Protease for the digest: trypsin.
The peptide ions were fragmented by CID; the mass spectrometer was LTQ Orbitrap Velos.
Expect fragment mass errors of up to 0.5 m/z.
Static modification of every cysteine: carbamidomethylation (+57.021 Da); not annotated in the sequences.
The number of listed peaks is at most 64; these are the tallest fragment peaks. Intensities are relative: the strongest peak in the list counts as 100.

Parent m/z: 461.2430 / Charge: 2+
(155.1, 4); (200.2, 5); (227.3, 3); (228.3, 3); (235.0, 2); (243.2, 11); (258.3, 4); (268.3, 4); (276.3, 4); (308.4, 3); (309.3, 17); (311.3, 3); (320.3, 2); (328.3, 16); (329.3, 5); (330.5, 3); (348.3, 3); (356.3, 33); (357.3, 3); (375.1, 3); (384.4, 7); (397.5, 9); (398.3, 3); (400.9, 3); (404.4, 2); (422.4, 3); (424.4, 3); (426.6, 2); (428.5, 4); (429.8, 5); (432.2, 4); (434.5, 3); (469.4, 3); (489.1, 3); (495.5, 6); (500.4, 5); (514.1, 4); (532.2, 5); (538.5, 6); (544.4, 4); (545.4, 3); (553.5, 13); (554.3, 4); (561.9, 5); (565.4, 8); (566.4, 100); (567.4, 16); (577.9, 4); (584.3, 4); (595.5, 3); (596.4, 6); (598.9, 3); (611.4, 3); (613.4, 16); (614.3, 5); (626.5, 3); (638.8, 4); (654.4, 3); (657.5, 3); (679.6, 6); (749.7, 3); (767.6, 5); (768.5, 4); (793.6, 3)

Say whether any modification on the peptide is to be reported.
Yes. Present: a heavy SILAC label on K9.

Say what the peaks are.
155.1: y1
309.3: y3
469.4: y4
566.4: y5
397.5: y7^2
243.2: b3
356.3: b4
613.4: b6
596.4: b6-NH3
328.3: a4
357.3: b4 M+1
567.4: y5 M+1
614.3: b6 M+1

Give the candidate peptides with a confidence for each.
GANLPCPGK[Label:13C(6)15N(2)], 0.99

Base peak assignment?
The ion observed at m/z 566.4 is y5. It represents the last 5 residues (PCPGK), charge 1+.

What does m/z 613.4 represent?
m/z 613.4: b6, the first 6 residues (GANLPC), charge 1+.